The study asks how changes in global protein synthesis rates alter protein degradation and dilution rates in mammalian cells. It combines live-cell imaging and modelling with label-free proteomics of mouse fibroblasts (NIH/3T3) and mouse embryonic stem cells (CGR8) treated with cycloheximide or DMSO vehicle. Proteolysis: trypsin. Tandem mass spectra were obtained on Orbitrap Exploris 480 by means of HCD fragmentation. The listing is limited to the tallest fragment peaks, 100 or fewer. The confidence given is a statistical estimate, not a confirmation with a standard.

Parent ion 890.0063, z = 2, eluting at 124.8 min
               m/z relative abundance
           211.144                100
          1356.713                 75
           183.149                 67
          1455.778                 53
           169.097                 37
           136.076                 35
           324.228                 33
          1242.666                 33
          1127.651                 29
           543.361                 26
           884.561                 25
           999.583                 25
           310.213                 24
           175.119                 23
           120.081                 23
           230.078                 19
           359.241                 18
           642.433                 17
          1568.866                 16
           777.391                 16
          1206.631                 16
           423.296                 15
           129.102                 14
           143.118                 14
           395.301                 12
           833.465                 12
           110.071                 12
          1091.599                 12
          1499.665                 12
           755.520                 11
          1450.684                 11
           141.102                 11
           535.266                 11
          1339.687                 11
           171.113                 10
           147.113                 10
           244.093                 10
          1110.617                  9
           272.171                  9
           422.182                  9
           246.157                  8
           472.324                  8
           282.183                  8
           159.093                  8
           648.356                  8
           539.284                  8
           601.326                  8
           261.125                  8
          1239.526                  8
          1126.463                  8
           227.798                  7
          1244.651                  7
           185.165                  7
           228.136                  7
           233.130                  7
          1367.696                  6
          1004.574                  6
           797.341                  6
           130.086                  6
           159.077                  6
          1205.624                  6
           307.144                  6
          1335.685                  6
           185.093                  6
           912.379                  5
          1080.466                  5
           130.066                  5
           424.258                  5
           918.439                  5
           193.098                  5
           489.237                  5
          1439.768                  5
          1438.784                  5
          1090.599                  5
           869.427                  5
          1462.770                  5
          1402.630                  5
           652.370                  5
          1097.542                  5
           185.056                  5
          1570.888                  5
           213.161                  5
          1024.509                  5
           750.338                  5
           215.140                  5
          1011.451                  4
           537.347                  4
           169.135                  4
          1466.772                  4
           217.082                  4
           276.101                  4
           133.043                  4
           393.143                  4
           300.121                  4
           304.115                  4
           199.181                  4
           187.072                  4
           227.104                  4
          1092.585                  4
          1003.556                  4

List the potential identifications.
LPIVNDQDELVAIIAR
Assignment confidence: almost certain, 99%
Alternative assignments: none in contention

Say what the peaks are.
ion	m/z
y1	175.119
y2	246.157
y3	359.241
y4	472.324
y5	543.361
y6	642.433
y7	755.520
y8	884.561
y9	999.583
y10	1127.651
y11	1242.666
y12	1356.713
y13	1455.778
y14	1568.866
y15^2+	833.465
b2	211.144
b3	324.228
b4	423.296
b5	537.347
b6	652.370
b9	1024.509
y10-NH3	1110.617
y12-NH3	1339.687
a2	183.149
a4	395.301
internal VA-CO	143.118
internal VA	171.113
internal IV-CO	185.165
internal IV	213.161
internal ND	230.078
internal DQ	244.093
internal PIV	310.213
internal PIVN	424.258
internal PIVND	539.284

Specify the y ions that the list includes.
y1, y2, y3, y4, y5, y6, y7, y8, y9, y10, y11, y12, y13, y14 and y15.